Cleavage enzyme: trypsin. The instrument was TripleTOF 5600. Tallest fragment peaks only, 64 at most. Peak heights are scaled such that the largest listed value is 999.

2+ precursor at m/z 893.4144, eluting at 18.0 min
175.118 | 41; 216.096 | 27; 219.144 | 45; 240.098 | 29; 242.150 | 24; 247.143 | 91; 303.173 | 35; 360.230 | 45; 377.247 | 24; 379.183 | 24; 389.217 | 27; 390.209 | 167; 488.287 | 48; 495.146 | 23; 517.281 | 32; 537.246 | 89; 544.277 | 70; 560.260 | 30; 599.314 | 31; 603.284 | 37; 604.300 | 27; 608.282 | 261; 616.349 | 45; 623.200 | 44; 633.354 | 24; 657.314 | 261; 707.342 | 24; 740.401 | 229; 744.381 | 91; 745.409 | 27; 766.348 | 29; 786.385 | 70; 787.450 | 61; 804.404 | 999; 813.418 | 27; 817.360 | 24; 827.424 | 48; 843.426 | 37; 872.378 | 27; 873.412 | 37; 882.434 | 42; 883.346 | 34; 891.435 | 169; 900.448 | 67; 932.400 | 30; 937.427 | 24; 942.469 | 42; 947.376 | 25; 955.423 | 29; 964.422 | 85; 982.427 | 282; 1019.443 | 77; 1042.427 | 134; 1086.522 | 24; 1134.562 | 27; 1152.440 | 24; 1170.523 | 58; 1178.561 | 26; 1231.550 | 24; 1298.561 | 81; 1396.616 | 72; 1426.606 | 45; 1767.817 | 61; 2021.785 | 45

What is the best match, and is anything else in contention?
- VFLQQQC[+47.9847]SPVAM[+15.9949]SQR	90%

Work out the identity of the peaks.
175.118 is y(1), 216.096 is int. SQ, 242.150 is int. LQ, 247.143 is b(2), 303.173 is y(2), 360.230 is b(3), 389.217 is int. FLQ, 390.209 is y(3), 488.287 is b(4), 537.246 is y(4), 599.314 is b(5)-NH3, 608.282 is y(5), 616.349 is b(5), 707.342 is y(6), 740.401 is y(7)-CH4SO, 786.385 is y(7)-H2O, 804.404 is y(7), 873.412 is y(8)-H2O, 891.435 is y(8), 964.422 is b(8)-H2O, 982.427 is b(8), 1042.427 is y(9), 1178.561 is b(10), 1298.561 is y(11), 1396.616 is b(12), 1426.606 is y(12)

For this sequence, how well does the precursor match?
Calc. m/z 893.4166, error -2.4 ppm.